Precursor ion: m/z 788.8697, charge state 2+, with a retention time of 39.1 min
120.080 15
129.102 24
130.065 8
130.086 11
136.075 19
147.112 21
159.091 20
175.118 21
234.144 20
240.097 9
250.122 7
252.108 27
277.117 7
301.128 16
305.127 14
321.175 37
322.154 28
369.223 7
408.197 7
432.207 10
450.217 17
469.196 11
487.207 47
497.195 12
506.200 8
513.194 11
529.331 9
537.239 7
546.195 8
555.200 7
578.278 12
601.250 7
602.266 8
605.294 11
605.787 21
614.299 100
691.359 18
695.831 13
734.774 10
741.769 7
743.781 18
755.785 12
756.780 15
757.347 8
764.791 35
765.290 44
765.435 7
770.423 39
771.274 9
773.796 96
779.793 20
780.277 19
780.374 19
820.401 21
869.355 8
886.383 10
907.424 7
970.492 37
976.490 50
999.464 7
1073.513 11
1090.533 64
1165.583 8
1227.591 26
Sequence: WYHNGVELQESSK
Confidence in the match: very high, 99%
Modifications: none
Molecular formula: C70H101N19O23
Monoisotopic mass: 1575.7318 Da
Precursor error: -4.4 ppm
Share of listed intensity explained: 55%
Cleavages seen: 11 of 12
Protein match: Titin (Ttn, A2ASS6)
Protein positions: 34196-34208
Species: Mus musculus
Observed mass: 1575.725 Da
Order not fixed by the main ion series: G5-V6
Marked peaks:
120.080 15 ?
129.102 24 y1-H2O
130.065 8 ?
130.086 11 y1-NH3
136.075 19 imm Y
147.112 21 y1
159.091 20 imm W
175.118 21 ?
234.144 20 y2
240.097 9 ?
250.122 7 ?
252.108 27 int(HN)
277.117 7 ?
301.128 16 int(YH)
305.127 14 ?
321.175 37 y3
322.154 28 a2
369.223 7 ?
408.197 7 int(HNGV)
432.207 10 y4-H2O
450.217 17 y4
469.196 11 b3-H2O
487.207 47 b3
497.195 12 ?
506.200 8 ?
513.194 11 ?
529.331 9 ?
537.239 7 ?
546.195 8 ?
555.200 7 ?
578.278 12 y5
601.250 7 b4
602.266 8 ?
605.294 11 y11-H2O 2+
605.787 21 y11-NH3 2+
614.299 100 y11 2+
691.359 18 y6
695.831 13 y12 2+
734.774 10 ?
741.769 7 ?
743.781 18 ?
755.785 12 ?
756.780 15 ?
757.347 8 ?
764.791 35 ?
765.290 44 ?
765.435 7 ?
770.423 39 ?
771.274 9 ?
773.796 96 ?
779.793 20 ?
780.277 19 ?
780.374 19 ?
820.401 21 y7
869.355 8 b7-NH3
886.383 10 b7
907.424 7 ?
970.492 37 ?
976.490 50 y9
999.464 7 b8
1073.513 11 y10-NH3
1090.533 64 y10
1165.583 8 ?
1227.591 26 y11

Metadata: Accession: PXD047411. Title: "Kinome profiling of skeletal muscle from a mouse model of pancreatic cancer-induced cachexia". Sample origin: Mus musculus. Conditions of this sample: strain: C57BL/6J; material: quadriceps muscle; extract: multiplexed kinase inhibitor bead enrichment. Peptides were produced with trypsin as the protease. The measurements used Q Exactive HF as the mass spectrometer and HCD for fragmentation.